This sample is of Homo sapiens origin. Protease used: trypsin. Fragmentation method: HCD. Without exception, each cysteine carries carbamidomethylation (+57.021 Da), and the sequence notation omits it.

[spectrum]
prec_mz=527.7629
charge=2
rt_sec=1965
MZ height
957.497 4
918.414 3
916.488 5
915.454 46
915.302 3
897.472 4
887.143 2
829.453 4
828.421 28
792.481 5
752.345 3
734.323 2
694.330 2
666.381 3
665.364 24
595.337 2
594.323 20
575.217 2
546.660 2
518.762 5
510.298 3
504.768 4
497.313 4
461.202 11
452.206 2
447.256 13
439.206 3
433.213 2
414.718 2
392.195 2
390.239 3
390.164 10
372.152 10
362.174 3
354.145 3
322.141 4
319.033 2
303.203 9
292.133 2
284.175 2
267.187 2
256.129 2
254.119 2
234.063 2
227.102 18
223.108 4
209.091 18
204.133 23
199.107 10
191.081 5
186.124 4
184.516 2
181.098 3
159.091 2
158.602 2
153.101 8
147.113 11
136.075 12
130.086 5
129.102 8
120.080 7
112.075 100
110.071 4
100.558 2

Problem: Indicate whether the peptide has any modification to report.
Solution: Yes. Modification list: acetylation on the N-terminus.

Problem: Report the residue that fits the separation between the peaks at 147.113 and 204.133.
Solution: Observed difference: 57.020. Matching residue: glycine (G). Residue mass: 57.021.

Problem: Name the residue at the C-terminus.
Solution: Lysine, i.e. K.

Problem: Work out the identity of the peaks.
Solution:
- y1, 147.113
- y2, 204.133
- y3, 303.203
- y4, 390.239
- y5, 447.256
- y6, 594.323
- y7, 665.364
- y8, 828.421
- y8²⁺, 414.718
- y9, 915.454
- b2, 227.102
- b3, 390.164
- b4, 461.202
- y1-H2O, 129.102
- y1-NH3, 130.086
- y2-H2O, 186.124
- b2-H2O, 209.091
- b3-H2O, 372.152
- b7-H2O, 734.323
- a1, 112.075
- a2, 199.107
- a3, 362.174
- p-H2O²⁺, 518.762
- int. SYA, 322.141
- imm F, 120.080
- imm Y, 136.075

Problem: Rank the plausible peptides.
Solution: (ac)-PSYAFGSVGK
Chance of being right: 99%

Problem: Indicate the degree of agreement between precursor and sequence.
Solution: The mass error is -1.8 ppm, as the calculated m/z is 527.7638.

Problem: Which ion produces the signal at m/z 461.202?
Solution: The peak at m/z 461.202 is b4: the first 4 residues (PSYA), charge 1+.

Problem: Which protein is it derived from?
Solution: Peptidyl-prolyl cis-trans isomerase FKBP4 (FKBP4, Q02790), residues 223 to 232.

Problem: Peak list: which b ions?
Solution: b2, b3 and b4.